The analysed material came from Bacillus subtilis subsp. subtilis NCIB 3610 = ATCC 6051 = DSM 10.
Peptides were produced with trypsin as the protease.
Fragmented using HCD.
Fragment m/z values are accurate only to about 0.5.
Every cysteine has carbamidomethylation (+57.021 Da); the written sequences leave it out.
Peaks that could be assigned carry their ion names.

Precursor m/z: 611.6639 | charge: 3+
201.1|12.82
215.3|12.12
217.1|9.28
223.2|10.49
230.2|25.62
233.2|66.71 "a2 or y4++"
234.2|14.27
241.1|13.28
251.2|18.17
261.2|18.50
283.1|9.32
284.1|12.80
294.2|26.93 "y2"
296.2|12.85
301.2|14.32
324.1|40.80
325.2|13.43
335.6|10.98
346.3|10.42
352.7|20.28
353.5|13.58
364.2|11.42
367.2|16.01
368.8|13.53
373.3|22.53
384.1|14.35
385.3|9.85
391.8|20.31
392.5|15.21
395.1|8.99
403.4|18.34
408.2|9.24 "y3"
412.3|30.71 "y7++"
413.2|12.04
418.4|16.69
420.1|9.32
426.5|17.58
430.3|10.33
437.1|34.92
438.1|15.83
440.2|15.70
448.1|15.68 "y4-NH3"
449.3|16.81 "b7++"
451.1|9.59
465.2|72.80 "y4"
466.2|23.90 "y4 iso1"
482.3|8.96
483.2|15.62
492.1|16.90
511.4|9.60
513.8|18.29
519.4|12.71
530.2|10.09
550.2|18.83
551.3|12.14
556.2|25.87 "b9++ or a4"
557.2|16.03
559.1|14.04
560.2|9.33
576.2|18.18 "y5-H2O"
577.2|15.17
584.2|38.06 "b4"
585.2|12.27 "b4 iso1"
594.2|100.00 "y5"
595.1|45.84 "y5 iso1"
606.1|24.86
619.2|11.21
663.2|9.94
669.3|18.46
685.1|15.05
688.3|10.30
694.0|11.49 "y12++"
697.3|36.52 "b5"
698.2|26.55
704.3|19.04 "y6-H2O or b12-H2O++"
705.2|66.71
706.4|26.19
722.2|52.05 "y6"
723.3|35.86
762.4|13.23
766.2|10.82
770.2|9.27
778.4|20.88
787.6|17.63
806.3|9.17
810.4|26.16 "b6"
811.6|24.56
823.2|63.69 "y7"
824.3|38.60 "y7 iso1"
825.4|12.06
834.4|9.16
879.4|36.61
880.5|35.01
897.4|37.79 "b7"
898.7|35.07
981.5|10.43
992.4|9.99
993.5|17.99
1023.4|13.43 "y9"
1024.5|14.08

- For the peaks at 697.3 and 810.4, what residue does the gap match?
  The step is 113.1; leucine or isoleucine (L/I) has residue mass 113.1 and matches it.

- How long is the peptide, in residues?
  15 amino acid residues.

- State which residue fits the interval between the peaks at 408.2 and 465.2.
  Here the gap is 57.0, a match for glycine (G) with its residue mass of 57.0.

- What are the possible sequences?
  FLWHLLSLTQEGNFK
Conf.: 99%

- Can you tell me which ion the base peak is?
  m/z 594.2 is assigned as y5, that is, the last 5 residues (EGNFK), charge 1+.

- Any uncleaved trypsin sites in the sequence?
  None present.

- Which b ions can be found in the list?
  b4, b5, b6 and b7.

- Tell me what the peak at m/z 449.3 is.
  The signal at m/z 449.3 is annotated b7++: the first 7 residues (FLWHLLS), charge 2+.